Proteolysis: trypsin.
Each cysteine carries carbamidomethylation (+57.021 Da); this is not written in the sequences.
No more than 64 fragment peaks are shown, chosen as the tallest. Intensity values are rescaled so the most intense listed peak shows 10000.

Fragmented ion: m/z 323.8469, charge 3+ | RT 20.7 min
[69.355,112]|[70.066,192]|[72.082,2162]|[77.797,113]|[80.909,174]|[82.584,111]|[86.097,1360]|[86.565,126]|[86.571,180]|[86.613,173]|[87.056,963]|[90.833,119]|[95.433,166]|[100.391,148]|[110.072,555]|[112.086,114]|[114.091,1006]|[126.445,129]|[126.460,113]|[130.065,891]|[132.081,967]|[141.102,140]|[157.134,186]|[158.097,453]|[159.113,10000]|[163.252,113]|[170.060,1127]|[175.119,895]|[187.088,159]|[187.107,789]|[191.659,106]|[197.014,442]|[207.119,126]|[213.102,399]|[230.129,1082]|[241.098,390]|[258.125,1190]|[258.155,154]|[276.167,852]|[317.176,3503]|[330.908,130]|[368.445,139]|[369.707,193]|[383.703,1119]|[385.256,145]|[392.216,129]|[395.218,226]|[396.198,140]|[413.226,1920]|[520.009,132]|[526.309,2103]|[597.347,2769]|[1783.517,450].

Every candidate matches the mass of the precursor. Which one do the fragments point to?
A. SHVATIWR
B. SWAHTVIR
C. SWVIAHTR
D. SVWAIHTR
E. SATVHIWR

Candidate D: SVWAIHTR. The b and y ions that match come to 1 for A, 1 for B, 5 for C, 8 for D and 1 for E.

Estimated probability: 0.99
Peak assignments: 72.082: immonium V | 86.097: immonium L/I | 110.072: immonium H | 112.086: immonium R-NH3 | 159.113: a2 | 175.119: y1 | 187.107: b2 | 207.119: y3²⁺ | 230.129: int WA-CO | 258.125: int WA | 258.155: y2-H2O | 276.167: y2 | 383.703: y6-NH3²⁺ | 392.216: y6²⁺ | 395.218: y3-H2O | 396.198: y3-NH3 | 413.226: y3 | 526.309: y4 | 597.347: y5